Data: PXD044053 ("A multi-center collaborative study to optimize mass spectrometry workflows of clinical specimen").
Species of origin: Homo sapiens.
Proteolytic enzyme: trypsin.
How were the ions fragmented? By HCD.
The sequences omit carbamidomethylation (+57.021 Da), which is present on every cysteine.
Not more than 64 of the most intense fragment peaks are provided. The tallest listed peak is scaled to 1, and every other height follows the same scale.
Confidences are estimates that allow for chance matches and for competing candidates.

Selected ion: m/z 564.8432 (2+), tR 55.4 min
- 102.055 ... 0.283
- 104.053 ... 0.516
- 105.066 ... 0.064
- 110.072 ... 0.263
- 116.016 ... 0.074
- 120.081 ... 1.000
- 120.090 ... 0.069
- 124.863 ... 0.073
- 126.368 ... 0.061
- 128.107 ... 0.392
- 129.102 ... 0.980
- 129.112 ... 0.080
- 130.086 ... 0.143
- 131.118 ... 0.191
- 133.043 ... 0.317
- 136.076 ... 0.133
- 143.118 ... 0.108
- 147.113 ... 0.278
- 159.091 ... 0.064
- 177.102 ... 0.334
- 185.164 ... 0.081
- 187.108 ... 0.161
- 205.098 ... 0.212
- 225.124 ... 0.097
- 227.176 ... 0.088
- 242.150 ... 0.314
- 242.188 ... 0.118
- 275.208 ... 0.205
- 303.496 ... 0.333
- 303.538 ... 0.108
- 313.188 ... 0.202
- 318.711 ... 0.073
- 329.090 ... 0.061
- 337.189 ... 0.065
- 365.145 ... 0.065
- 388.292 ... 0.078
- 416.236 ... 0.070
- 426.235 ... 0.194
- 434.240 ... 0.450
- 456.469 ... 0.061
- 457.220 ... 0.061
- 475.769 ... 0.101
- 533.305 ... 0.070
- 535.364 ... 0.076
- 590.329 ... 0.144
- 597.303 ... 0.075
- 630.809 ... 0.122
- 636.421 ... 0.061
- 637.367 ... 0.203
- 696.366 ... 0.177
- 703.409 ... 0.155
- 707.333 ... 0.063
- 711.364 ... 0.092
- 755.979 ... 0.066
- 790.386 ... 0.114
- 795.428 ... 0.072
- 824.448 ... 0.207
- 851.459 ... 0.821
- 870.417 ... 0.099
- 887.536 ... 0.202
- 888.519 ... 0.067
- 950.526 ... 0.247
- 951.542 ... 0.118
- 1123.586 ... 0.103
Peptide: LQAILGVPW(kyn)K - 90%
Elemental formula: C54H89N13O13
Monoisotopic mass: 1127.6703 Da
Mass error: +1.4 ppm
Matched intensity: 26%
Bond coverage: 8 of 9
Species: Homo sapiens
Precursor neutral mass: 1127.672 Da
Marked peaks: 129.102 y1-H2O+, 130.086 y1-NH3+, 147.113 y1+, 159.091 imm W, 225.124 b2-NH3+, 242.150 b2+, 313.188 b3+, 337.189 y2+, 434.240 y3+, 533.305 y4+, 590.329 y5+, 703.409 y6+, 887.536 y8+